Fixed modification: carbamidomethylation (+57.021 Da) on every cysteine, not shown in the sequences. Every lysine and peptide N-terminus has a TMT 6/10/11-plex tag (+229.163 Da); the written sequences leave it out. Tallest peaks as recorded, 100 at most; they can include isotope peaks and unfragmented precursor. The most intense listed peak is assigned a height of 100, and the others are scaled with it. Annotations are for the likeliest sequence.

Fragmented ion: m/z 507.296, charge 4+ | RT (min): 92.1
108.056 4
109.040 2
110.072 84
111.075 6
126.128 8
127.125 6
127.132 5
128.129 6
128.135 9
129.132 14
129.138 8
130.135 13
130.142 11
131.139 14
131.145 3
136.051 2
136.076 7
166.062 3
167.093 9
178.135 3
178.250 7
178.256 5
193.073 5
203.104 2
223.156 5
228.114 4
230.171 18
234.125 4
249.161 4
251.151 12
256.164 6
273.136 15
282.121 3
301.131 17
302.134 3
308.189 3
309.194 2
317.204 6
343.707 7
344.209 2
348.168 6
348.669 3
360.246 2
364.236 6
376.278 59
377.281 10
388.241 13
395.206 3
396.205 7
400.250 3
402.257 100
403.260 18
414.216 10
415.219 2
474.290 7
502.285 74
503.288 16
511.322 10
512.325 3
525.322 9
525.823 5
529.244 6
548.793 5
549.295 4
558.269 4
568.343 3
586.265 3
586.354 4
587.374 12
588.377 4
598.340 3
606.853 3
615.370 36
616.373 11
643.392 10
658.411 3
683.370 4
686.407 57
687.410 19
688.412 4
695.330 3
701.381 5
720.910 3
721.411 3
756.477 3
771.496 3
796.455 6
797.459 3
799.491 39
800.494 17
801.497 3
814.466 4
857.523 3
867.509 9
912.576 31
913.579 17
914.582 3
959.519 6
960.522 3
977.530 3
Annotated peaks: 376.278 y1, 586.354 y3, 701.381 y4, 814.466 y5, 977.530 y6, 317.204 b1, 388.241 b2, 502.285 b3, 615.370 b4, 686.407 b5, 799.491 b6, 912.576 b7, 525.322 b8 2+, 606.853 b9 2+, 720.910 b11 2+, 511.322 y2-H2O, 568.343 y3-H2O, 683.370 y4-H2O, 796.455 y5-H2O, 959.519 y6-H2O, 548.793 y7-H2O 2+, 598.340 b4-NH3, 360.246 a2, 474.290 a3, 587.374 a4, 658.411 a5, 771.496 a6, 223.156 int. LH-CO, 251.151 int. LH, 273.136 int. HY-CO, 301.131 int. HY, 364.236 int. LLH, 414.216 int. LHY, 529.244 int. HYLD, 110.072 imm H, 136.076 imm Y, 230.171 intact tag, 126.128 reporter ion, 127.125 reporter ion, 127.132 reporter ion, 128.129 reporter ion, 128.135 reporter ion, 129.132 reporter ion, 129.138 reporter ion, 130.135 reporter ion, 130.142 reporter ion, 131.139 reporter ion, 131.145 reporter ion, 111.075 imm H isotope, 302.134 int. HY isotope, 377.281 y1 isotope, 415.219 int. LHY isotope, 503.288 b3 isotope, 512.325 y2-H2O isotope, 525.823 b8 2+ isotope, 549.295 y7-H2O 2+ isotope, 588.377 a4 isotope, 616.373 b4 isotope, 687.410 b5 isotope, 688.412 b5 2nd isotope, 721.411 b11 2+ isotope, 797.459 y5-H2O isotope, 800.494 b6 isotope, 801.497 b6 2nd isotope, 913.579 b7 isotope, 914.582 b7 2nd isotope, 960.522 y6-H2O isotope
Assignment: SANIALLHYLDGH(+15.99)K
Chance of being right: 75%
Other contenders: anything else [25%]
Precursor neutral mass: 2025.155 Da

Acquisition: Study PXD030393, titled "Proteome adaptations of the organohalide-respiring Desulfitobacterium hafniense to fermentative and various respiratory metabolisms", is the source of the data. The sample was taken from Desulfitobacterium hafniense DCB-2. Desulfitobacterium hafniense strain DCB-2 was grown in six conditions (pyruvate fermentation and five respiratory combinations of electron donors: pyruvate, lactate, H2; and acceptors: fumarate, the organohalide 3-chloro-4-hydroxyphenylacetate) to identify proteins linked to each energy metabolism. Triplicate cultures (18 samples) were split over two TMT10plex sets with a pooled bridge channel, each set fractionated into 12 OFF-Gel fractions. Recorded for this sample: strain: DCB-2; material: cells; extract: OFF-Gel peptide fraction; fraction: 09. The digestion used trypsin. These are HCD spectra acquired on Orbitrap Fusion Lumos.